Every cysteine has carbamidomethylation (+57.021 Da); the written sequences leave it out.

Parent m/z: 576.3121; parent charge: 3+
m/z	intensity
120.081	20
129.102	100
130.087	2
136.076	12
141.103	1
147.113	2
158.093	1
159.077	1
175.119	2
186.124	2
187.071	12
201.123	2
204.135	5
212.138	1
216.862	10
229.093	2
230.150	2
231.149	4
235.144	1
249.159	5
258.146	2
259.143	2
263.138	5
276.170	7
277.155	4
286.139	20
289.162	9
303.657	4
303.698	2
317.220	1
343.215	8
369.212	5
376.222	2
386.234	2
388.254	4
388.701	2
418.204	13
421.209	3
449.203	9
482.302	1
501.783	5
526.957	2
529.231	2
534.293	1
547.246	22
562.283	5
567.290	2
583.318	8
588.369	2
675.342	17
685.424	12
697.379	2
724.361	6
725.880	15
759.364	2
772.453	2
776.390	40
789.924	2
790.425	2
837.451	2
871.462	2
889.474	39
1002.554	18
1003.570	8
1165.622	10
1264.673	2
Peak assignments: 147.113 [y1 +K], 204.135 [y2 +G], 317.220 [y3 +I], 388.254 [y4 +A], 588.369 [y6 +SI], 685.424 [y7 +P], 343.215 [y7(2+)], 772.453 [y8 +S], 229.093 [b2 +NN], 129.102 [y1-18], 130.087 [y1-17], 186.124 [y2-18], 567.290 [b5-17]
Candidate: NNQKVLEESPSIAIGK
Match confidence: high, 90%
Bonds covered: 8 of 15
Source protein: Biotin carboxylase (IGS65_000110, A0AAX1K2Z3)
Residues: 234-249
Residues the ladder does not order: Q3-E8, S11-I12
Probable co-eluting peptide: FKGEVYILTKEEGGR, charge 3, m/z 575.98; its peaks: 175.119 [y1], 276.170 [b2], 289.162 [y3], 418.204 [y4], 547.246 [y5], 675.342 [y6], 724.361 [b6], 776.390 [y7], 837.451 [b7], 889.474 [y8], 1002.554 [y9], 1165.622 [y10]

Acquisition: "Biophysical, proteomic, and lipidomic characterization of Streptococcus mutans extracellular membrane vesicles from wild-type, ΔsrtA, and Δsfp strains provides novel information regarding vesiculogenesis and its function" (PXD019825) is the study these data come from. Sample origin: Streptococcus mutans serotype C. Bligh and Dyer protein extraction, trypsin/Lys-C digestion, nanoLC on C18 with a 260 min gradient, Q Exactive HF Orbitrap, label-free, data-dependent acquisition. Recorded for this sample: material: cytoplasmic membrane; medium: Terleckyj defined medium; genotype: wild type. The enzyme used for digestion was trypsin. Analysis was carried out on Q Exactive HF.